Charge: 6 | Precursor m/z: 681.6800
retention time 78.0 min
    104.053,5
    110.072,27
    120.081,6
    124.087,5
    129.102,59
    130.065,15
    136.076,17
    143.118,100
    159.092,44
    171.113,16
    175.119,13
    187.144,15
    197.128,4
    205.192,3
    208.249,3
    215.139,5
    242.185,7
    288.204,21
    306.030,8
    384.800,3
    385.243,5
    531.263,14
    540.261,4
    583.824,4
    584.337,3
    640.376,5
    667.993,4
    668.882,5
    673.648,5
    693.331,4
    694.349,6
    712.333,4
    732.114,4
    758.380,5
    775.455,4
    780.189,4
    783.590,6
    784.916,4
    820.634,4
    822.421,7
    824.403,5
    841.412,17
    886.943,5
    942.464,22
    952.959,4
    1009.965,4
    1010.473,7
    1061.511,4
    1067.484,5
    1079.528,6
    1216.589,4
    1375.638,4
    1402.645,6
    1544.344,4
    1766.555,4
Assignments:
175.119  y1
288.204  y2
694.349  y5
841.412  y6
942.464  y7
1079.528  y8
540.261  y8 2+
1216.589  y9
1402.645  y10
758.380  y11 2+
822.421  y12 2+
886.943  y13 2+
171.113  b2
385.243  b4
824.403  y6-NH3
1061.511  y8-H2O
531.263  y8-H2O 2+
693.331  y10-NH3 2+
143.118  a2
187.144  LT-CO internal
197.128  LT-H2O internal
215.139  LT internal
242.185  LK internal
104.053  M immonium
110.072  H immonium
120.081  F immonium
136.076  Y immonium
159.092  W immonium
Match: GILTLKYPIEHGIVTNWDDM[+15.9949]EKIWHHTFYNELR - 80%; else GILTLKYPIEHGIVTNW[+15.9949]DDMEKIWHHTFYNELR - 5%
Observed mass: 4084.036 Da

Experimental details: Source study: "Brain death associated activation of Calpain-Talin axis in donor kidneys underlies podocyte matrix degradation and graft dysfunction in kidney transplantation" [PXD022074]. The sample material stems from Homo sapiens. Recorded for this sample: run type: fraction series; material: kidney cortex biopsy, pooled; fraction: gel slice 15. The peptides result from digestion with trypsin. Spectra from Q Exactive HF.